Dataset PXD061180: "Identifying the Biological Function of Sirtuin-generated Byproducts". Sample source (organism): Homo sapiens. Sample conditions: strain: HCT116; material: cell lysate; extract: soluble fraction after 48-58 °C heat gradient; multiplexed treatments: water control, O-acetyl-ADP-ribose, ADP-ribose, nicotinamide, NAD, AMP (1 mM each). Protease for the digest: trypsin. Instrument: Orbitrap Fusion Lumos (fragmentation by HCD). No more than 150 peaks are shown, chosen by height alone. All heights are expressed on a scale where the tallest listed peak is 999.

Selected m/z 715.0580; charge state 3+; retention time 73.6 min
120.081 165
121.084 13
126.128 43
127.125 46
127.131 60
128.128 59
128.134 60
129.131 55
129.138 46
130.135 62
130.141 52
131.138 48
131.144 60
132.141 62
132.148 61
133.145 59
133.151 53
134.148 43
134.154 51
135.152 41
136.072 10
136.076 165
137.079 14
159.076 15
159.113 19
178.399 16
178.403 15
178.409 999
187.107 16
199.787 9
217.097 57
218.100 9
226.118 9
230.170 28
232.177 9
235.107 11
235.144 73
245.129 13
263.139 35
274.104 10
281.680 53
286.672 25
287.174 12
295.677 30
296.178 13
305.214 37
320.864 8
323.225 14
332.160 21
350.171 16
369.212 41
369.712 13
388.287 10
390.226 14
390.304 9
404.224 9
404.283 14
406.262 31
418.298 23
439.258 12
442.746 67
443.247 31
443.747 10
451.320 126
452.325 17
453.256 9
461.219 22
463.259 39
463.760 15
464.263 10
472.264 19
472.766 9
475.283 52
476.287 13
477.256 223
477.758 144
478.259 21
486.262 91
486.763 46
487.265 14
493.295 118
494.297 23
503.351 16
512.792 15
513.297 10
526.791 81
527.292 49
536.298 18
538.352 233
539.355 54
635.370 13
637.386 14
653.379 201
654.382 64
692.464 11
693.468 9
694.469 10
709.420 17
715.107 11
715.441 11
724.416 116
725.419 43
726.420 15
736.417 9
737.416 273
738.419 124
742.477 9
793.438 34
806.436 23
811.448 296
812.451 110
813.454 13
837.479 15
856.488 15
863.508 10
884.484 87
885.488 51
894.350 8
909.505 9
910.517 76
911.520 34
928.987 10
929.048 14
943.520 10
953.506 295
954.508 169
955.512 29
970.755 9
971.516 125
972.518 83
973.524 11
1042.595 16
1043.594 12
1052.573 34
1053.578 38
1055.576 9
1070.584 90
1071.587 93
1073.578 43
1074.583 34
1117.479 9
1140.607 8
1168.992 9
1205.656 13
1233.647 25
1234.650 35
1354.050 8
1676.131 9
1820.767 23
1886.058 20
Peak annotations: y1 at 451.32; y2 at 538.35; y3 at 653.38; y4 at 724.42; y5 at 811.45; y6 at 910.52; y7 at 1073.58; b1 at 406.26; b2 at 493.30; b4 at 737.42; b5 at 884.48; b6 at 971.52; b7 at 1070.58; b8 at 1233.65; y3-H2O at 635.37; y5-H2O at 793.44; y7-H2O at 1055.58; b2-H2O at 475.28; b6-H2O at 953.51; b7-H2O at 1052.57; a4 at 709.42; a5 at 856.49; a6 at 943.52; a7 at 1042.60; a8 at 1205.66; int SA at 159.08; int SV-CO at 159.11; int SV at 187.11; int FS-H2O at 217.10; int FS at 235.11; int VY-CO at 235.14; int PF at 245.13; int VY at 263.14; int SAD at 274.10; int SPF at 332.16; int SVY at 350.17; immonium F at 120.08; immonium Y at 136.08; whole tag at 305.21; tag reporter at 126.13; tag reporter at 127.13; tag reporter at 127.13; tag reporter at 128.13; tag reporter at 128.13; tag reporter at 129.13; tag reporter at 129.14; tag reporter at 130.14; tag reporter at 130.14; tag reporter at 131.14; tag reporter at 131.14; tag reporter at 132.14; tag reporter at 132.15; tag reporter at 133.15; tag reporter at 133.15; tag reporter at 134.15; tag reporter at 134.15; tag reporter at 135.15; immonium F M+1 at 121.08; immonium Y M+1 at 137.08; int FS-H2O M+1 at 218.10; y1 M+1 at 452.33; b2-H2O M+1 at 476.29; b2 M+1 at 494.30; y2 M+1 at 539.36; y3 M+1 at 654.38; y4 M+1 at 725.42; y4 M+2 at 726.42; b4 M+1 at 738.42; y5 M+1 at 812.45; y5 M+2 at 813.45; b5 M+1 at 885.49; y6 M+1 at 911.52; b6-H2O M+1 at 954.51; b6-H2O M+2 at 955.51; b6 M+1 at 972.52; b6 M+2 at 973.52; a7 M+1 at 1043.59; b7-H2O M+1 at 1053.58; b7 M+1 at 1071.59; y7 M+1 at 1074.58; b8 M+1 at 1234.65
Shortlist:
#1 (+304.21)-TSPFFSVYVSADSK(+304.21) [very strong]
Mods: a TMTpro tag on the N-terminus and a TMTpro tag on K14 | Chemical formula: C87[13C]14H153N17[15N]4O29 | Calculated monoisotopic mass: 2142.1494 Da | Share of listed intensity explained: 66% | Cleavages seen: 12 of 13 | Taxon: Homo sapiens | Residues whose order the peaks leave open: P3-F4